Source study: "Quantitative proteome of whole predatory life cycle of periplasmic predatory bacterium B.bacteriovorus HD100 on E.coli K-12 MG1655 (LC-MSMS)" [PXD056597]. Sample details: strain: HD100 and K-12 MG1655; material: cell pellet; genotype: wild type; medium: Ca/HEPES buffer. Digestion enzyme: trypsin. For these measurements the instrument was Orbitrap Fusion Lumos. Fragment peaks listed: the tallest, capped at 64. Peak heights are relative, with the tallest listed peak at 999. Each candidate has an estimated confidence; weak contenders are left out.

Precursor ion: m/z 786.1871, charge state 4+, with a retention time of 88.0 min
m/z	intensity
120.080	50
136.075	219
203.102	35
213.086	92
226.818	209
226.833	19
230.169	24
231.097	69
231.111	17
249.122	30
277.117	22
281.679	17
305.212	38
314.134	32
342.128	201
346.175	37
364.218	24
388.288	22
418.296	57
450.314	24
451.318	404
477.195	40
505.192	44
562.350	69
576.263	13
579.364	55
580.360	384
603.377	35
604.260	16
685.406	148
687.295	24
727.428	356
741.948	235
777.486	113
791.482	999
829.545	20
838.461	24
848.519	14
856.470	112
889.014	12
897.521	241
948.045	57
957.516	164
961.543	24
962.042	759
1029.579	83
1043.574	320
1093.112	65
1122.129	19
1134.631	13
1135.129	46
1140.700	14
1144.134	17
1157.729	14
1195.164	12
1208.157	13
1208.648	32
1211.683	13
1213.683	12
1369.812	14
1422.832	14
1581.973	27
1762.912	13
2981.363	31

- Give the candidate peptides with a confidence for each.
  1. [+304.2071]-LGQLLATRPDLVPDEYVTEFEK[+304.2071] [99%]

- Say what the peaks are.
  imm F 120.080; imm Y 136.075; int(TE-CO) 203.102; int(PD) 213.086; int(TE) 231.097; int(EF-CO) 249.122; int(EF) 277.117; y2-H2O++ 281.679; intact tag 305.212; int(PDE) 342.128; y3++ 364.218; b1+ 418.296; y1+ 451.318; int(PDEY) 505.192; y2-H2O+ 562.350; b8++ 579.364; y2+ 580.360; b3+ 603.377; int(PDEYV) 604.260; b10++ 685.406; y3+ 727.428; b11++ 741.948; b12++ 791.482; b5+ 829.545; y4-H2O+ 838.461; y4+ 856.470; b14-NH3++ 889.014; b14++ 897.521; y5+ 957.516; b15++ 962.042; b16++ 1043.574; b17++ 1093.112; b18-H2O++ 1134.631; b18-NH3++ 1135.129; b8-NH3+ 1140.700; b8+ 1157.729; b19++ 1208.157; b19++ isotope 1208.648; b10+ 1369.812

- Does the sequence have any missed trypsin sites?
  Zero missed sites.